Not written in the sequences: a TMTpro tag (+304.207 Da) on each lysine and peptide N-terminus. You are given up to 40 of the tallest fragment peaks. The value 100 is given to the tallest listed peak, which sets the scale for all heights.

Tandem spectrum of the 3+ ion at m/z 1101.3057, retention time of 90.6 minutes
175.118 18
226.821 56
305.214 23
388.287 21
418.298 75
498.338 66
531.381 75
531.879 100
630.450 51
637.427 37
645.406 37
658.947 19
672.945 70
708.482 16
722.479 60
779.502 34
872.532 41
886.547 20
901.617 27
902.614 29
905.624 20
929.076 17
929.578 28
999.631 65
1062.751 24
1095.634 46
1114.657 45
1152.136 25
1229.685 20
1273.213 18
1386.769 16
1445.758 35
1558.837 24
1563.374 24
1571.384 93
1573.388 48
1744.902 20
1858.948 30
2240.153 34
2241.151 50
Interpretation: LIVKPNAVNGELSEDDIQLFPLLR
Assignment confidence: 99%
PTMs: only the fixed ones
Precursor error: +0.3 ppm
Cleavages seen: 17 of 23
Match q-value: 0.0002
Precursor neutral mass: 3300.895 Da
Order not shown by the fragments: P5-N6, G10-E11, S13-E14, Q18-L19, P21-L23
Fragment assignments:
175.118 18 y1
226.821 56 ?
305.214 23 tag ion
388.287 21 ?
418.298 75 b1
498.338 66 y4
531.381 75 b2
531.879 100 b4^2+
630.450 51 b3
637.427 37 b6^2+
645.406 37 y5
658.947 19 ?
672.945 70 b7^2+
708.482 16 ?
722.479 60 b8^2+
779.502 34 b9^2+
872.532 41 b11^2+
886.547 20 y7
901.617 27 ?
902.614 29 ?
905.624 20 ?
929.076 17 b12^2+
929.578 28 b12^2+ 13C
999.631 65 y8
1062.751 24 b4
1095.634 46 p-NH3^3+
1114.657 45 y9
1152.136 25 b16^2+
1229.685 20 y10
1273.213 18 ?
1386.769 16 ?
1445.758 35 y12
1558.837 24 y13
1563.374 24 ?
1571.384 93 ?
1573.388 48 ?
1744.902 20 y15
1858.948 30 y16
2240.153 34 y20
2241.151 50 y20 13C

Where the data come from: The peptides result from digestion with trypsin. The instrument used was Orbitrap Fusion Lumos.